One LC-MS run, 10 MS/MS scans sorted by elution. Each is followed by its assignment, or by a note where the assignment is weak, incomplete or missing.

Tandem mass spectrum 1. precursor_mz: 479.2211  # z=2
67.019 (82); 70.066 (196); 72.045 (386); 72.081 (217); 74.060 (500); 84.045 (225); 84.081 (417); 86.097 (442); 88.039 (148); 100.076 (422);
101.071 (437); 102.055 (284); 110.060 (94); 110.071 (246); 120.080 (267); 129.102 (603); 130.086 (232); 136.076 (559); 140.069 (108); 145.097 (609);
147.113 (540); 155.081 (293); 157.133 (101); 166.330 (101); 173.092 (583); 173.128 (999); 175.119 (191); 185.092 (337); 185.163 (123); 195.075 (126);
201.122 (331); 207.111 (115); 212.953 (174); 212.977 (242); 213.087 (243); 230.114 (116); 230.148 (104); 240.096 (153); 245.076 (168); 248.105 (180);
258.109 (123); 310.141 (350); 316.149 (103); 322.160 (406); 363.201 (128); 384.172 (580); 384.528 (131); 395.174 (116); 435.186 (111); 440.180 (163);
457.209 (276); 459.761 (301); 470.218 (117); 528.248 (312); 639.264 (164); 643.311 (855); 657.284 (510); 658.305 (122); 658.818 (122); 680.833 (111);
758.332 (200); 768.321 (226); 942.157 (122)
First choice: ATQEAFM[Dioxidation]K
Estimated confidence: high, 90%
Elemental formula: C40H64N10O15S
Precursor error: +0.3 ppm
Explained intensity: 44%
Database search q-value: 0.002
Organism: Bos taurus
Fragment assignments: immonium T 74.060, immonium E-H2O 84.045, immonium K-NH3 84.081, immonium Q 101.071, immonium E 102.055, immonium F 120.080, y1-H2O 129.102, y1-NH3 130.086, a2 145.097, y1 147.113, b2-H2O 155.081, b2 173.092, y2 310.141, y6-H2O^2+ 384.172, y7-NH3^2+ 435.186, y3-NH3 440.180, y3 457.209, precursor-H2O^2+ 470.218, y4 528.248, y5 657.284, y6-NH3 768.321

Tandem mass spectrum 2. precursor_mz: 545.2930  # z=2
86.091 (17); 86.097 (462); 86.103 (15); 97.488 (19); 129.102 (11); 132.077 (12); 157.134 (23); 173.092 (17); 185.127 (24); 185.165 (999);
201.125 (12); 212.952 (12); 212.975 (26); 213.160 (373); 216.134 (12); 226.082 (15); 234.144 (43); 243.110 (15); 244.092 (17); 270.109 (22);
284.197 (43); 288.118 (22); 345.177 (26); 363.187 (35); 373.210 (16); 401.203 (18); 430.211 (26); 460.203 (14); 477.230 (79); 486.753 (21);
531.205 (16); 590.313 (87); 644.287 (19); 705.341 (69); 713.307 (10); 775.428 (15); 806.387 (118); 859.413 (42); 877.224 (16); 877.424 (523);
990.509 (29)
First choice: unknown

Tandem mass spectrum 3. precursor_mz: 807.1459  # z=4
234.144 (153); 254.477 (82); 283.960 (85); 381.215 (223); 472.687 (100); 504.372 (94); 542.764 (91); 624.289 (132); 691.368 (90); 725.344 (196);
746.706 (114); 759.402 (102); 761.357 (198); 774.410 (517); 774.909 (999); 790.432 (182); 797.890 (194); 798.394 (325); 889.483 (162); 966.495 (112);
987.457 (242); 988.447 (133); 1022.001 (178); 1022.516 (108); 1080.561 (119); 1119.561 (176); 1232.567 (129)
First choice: YRPENTPEPVSTGVGHYGGEHAVVAPTSSTK picked at isotope +1
Estimated confidence: low, 60%
Other candidates: none of these (low, 40%)
Fragment assignments: b9^2+ 542.764, y7 691.368, y23^3+ 746.706, b6 761.357, y8 790.432, y9 889.483, b8 987.457, y11-NH3 1080.561, y23^2+ 1119.561

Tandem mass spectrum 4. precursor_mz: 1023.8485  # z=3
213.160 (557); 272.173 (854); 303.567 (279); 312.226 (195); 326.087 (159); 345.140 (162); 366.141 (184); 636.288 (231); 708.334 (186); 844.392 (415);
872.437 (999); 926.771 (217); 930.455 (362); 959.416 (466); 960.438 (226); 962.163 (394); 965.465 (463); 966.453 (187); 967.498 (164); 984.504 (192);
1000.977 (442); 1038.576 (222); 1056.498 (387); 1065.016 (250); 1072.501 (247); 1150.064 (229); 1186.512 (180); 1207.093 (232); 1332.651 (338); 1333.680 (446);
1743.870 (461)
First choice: VIVTNENGLQAADPNSIFLIDHAWTC[Propionamide]R picked at isotope +1
Estimated confidence: high, 95%
Elemental formula: C135H210N38O42S
Explained intensity: 59%
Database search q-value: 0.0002
Organism: Bos taurus
Fragment assignments: b2 213.160, b3 312.226, internal TNE 345.140, y4 636.288, y6 844.392, y14^2+ 872.437, y7 959.416, y16^2+ 965.465, y17^2+ 1000.977, y18-NH3^2+ 1056.498, y18^2+ 1065.016, y8 1072.501, y20^2+ 1150.064, y21^2+ 1207.093, y10 1332.651, y14 1743.870

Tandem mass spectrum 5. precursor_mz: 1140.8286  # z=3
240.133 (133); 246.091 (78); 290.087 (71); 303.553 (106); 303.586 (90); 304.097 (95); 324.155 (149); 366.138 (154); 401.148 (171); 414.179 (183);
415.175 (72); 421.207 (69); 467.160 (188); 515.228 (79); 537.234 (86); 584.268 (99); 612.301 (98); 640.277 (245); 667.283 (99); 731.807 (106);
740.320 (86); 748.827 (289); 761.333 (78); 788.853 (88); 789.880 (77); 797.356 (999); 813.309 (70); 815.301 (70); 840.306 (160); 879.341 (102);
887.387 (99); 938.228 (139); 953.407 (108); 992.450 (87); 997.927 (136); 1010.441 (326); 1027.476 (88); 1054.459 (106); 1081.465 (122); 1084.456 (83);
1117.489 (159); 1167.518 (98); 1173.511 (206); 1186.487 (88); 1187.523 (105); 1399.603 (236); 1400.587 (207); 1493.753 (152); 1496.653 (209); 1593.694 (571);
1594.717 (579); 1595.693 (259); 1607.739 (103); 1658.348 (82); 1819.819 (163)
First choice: C[Propionamide]EYLMELMTPAAC[Propionamide]PEPPPEYPVEGDHDEL picked at isotope +3
Estimated confidence: high, 90%
Elemental formula: C149H221N33O51S4
Explained intensity: 55%
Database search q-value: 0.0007
Organism: Bos taurus
Fragment assignments: internal PAA 240.133, internal AC[Propionamide] 246.091, b2 304.097, internal PEP 324.155, internal C[Propionamide]PE 401.148, internal PAAC[Propionamide] 414.179, internal PEPP 421.207, b3 467.160, internal EYLM 537.234, internal PPPEY 584.268, internal PAAC[Propionamide]PE 640.277, y13^2+ 748.827, y14^2+ 797.356, b7 953.407, y9-H2O 992.450, y9 1010.441, b8 1084.456, y21^2+ 1167.518, y10 1173.511, y12 1399.603, y13 1496.653, y14 1593.694, y16 1819.819

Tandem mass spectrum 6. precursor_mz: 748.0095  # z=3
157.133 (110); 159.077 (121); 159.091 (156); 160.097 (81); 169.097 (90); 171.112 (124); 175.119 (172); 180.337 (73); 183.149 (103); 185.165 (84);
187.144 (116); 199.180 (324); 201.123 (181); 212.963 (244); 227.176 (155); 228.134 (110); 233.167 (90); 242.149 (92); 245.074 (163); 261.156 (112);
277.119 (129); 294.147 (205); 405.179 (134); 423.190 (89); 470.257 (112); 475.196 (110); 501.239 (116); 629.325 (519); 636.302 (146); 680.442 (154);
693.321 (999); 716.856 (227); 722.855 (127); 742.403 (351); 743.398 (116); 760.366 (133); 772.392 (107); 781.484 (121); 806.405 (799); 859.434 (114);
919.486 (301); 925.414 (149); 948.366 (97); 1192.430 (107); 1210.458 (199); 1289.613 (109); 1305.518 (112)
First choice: SAFEEDTWDELLIGNVEM[Oxidation]K
Estimated confidence: high, 90%
Elemental formula: C98H148N22O36S
Precursor error: -3.6 ppm
Explained intensity: 62%
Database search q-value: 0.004
Organism: Bos taurus
Fragment assignments: b2 159.077, immonium W 159.091, internal IG 171.112, internal LL-CO 199.180, internal LL 227.176, internal ED 245.074, y2-NH3 277.119, y2 294.147, y3-H2O 405.179, y3 423.190, y6-CH4SO 629.325, y5 636.302, y6 693.321, y12-H2O^2+ 722.855, y7-CH4SO 742.403, y7 806.405, y8 919.486, b8-H2O 948.366, b10-H2O 1192.430, b10 1210.458, b11-H2O 1305.518

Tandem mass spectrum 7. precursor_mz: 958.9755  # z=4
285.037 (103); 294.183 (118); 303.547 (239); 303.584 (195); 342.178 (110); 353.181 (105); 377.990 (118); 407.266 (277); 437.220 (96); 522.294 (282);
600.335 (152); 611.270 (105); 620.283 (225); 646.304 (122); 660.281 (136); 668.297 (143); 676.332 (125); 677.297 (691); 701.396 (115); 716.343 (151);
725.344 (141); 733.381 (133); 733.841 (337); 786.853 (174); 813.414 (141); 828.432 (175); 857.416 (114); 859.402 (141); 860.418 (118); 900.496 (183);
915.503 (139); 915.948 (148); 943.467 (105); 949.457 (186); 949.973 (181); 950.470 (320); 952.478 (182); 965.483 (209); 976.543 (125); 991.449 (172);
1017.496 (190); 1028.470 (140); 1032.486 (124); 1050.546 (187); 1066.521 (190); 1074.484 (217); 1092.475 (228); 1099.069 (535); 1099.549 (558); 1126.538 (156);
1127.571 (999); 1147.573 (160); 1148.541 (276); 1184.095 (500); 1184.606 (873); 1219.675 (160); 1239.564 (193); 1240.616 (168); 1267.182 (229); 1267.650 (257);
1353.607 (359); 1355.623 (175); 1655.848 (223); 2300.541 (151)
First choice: DPNPMHIDATFNIIGPGLVLSNPDRPC[Trioxidation]HQIDLFK
Estimated confidence: low, 40%
Other candidates: none of these (low, 60%)
Fragment assignments: y2 294.183, y3 407.266, y4 522.294, b11-H2O^2+ 611.270, b11^2+ 620.283, b12-H2O^2+ 668.297, b12^2+ 677.297, b13^2+ 733.841, y14^2+ 859.402, y7 900.496, y15^2+ 915.948, b18-H2O^2+ 943.467, b18^2+ 952.478, y16^2+ 965.483, b9 991.449, y18^2+ 1050.546, b10-H2O 1074.484, b10 1092.475, y19^2+ 1099.069, y20^2+ 1127.571, y9 1148.541, y21^2+ 1184.095, y21^2+ isotope 1184.606, b11 1239.564, b12 1353.607

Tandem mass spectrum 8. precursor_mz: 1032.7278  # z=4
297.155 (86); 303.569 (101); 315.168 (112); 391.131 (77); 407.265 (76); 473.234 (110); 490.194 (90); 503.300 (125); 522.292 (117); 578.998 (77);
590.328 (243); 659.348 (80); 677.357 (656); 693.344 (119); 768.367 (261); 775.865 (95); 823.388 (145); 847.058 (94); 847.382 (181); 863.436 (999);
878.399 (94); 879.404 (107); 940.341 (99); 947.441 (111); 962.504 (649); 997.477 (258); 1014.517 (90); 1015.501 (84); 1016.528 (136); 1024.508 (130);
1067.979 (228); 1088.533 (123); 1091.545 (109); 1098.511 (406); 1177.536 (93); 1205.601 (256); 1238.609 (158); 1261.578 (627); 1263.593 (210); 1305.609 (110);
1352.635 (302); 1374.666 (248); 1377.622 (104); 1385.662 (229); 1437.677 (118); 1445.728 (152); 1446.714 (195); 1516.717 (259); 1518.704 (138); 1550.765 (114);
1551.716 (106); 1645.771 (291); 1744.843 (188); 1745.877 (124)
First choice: TGSNLSYDIHYWIGQASSQDEQGAAAIYTTQMDDFLK picked at isotope +3
Estimated confidence: high, 85%
Other candidates: none of these (very low, 15%)
Elemental formula: C181H266N46O63S
Explained intensity: 29%
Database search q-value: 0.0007
Organism: Bos taurus
Fragment assignments: internal SNL-H2O 297.155, internal SNL 315.168, y3 407.265, b5 473.234, y4 522.292, y6 768.367, b13^2+ 775.865, y7-H2O 878.399, y7-NH3 879.404, b17^2+ 947.441, y8 997.477, y9 1098.511, y10 1261.578, y11 1374.666, y26^2+ 1437.677, y13 1516.717

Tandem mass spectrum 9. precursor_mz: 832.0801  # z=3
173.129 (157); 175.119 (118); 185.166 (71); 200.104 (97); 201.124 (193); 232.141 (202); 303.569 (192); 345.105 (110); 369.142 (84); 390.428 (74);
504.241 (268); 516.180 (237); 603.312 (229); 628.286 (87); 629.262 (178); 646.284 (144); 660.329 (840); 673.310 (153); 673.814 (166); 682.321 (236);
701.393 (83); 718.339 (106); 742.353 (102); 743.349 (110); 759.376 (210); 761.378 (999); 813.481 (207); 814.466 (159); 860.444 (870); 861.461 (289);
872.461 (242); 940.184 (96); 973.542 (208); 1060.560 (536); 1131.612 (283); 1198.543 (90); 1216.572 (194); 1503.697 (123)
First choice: QAADM[Oxidation]ILLDDNFASIVTGVE[Methyl]EGR
Estimated confidence: low, 45%
Other candidates: QAADM[Oxidation]ILLDDNFASIVTGVEE[Methyl]GR (low, 45%)
Fragment assignments (first sequence): internal SI-CO 173.129, y1 175.119, b2 200.104, internal SI 201.124, y2 232.141, internal DDN 345.105, b4-NH3 369.142, y4 504.241, b5-NH3 516.180, y5 603.312, b6-H2O 628.286, b6-NH3 629.262, b6 646.284, y6 660.329, b7-NH3 742.353, b7 759.376, y7 761.378, y8 860.444, b8 872.461, y9 973.542, y10 1060.560, y11 1131.612, b11-H2O 1198.543, b11 1216.572, b14-H2O 1503.697

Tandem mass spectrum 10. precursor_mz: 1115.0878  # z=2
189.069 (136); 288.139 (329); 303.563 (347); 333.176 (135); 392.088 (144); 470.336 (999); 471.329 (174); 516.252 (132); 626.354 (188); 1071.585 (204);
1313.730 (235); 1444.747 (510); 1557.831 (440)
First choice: MGVLDGVLMELQDC[Propionamide]ALPLLK
Estimated confidence: high, 90%
Elemental formula: C98H169N23O29S3
Precursor error: -0.4 ppm
Explained intensity: 75%
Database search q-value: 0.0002
Organism: Bos taurus
Fragment assignments: b2 189.069, b3 288.139, y4 470.336, b5 516.252, y9 1071.585, y11 1313.730, y12 1444.747, y13 1557.831

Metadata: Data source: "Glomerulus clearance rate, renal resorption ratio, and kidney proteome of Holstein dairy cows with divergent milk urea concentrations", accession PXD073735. Material from Bos taurus was analysed. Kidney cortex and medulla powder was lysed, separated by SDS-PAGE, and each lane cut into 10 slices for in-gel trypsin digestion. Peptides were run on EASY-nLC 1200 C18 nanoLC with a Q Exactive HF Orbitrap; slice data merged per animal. Sample details: strain: German Holstein; material: kidney cortex and medulla; medium: total mixed ration, 15% crude protein. Digested with trypsin. The measurements were made on Q Exactive HF.